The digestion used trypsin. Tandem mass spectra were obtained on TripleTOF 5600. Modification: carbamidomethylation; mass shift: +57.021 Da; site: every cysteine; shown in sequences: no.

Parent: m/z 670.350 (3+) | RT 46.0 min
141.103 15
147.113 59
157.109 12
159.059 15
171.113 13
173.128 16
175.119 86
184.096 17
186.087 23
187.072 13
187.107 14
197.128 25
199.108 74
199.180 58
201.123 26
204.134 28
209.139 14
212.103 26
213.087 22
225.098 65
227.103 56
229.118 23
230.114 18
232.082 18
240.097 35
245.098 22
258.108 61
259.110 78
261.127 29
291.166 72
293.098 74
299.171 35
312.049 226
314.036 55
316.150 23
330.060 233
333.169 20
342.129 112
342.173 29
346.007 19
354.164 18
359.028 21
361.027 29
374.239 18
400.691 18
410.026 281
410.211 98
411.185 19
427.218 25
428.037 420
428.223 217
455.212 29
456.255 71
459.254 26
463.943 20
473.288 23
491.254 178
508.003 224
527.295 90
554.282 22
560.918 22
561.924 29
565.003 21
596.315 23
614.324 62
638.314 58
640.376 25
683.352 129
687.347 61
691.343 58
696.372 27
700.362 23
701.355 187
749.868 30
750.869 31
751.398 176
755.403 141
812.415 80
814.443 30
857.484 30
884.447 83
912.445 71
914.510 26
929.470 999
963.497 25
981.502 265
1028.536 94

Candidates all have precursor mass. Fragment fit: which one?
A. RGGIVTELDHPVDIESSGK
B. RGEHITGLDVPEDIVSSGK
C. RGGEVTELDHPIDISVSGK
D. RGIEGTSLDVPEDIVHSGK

D, sequence RGIEGTSLDVPEDIVHSGK.

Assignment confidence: 99%
Annotated peaks:
m/z 147.113: y1
m/z 171.113: int GI
m/z 173.128: int SL-CO
m/z 187.072: int EG
m/z 187.107: y2-NH3
m/z 197.128: int VP
m/z 199.108: int PE-CO
m/z 201.123: int SL
m/z 204.134: y2
m/z 225.098: int HS
m/z 227.103: int PE
m/z 229.118: int LD
m/z 291.166: y3
m/z 316.150: int SLD
m/z 342.129: int PED
m/z 342.173: b7-H2O++
m/z 410.211: y4-H2O
m/z 428.223: y4
m/z 455.212: int PEDI
m/z 456.255: b4
m/z 491.254: y9++
m/z 527.295: y5
m/z 554.282: int PEDIV
m/z 596.315: b6-H2O
m/z 614.324: b6
m/z 640.376: y6
m/z 683.352: b7-H2O
m/z 691.343: int PEDIVH
m/z 701.355: b7
m/z 755.403: y7
m/z 814.443: b8
m/z 884.447: y8
m/z 912.445: b9-NH3
m/z 929.470: b9
m/z 963.497: y9-H2O
m/z 981.502: y9
m/z 1028.536: b10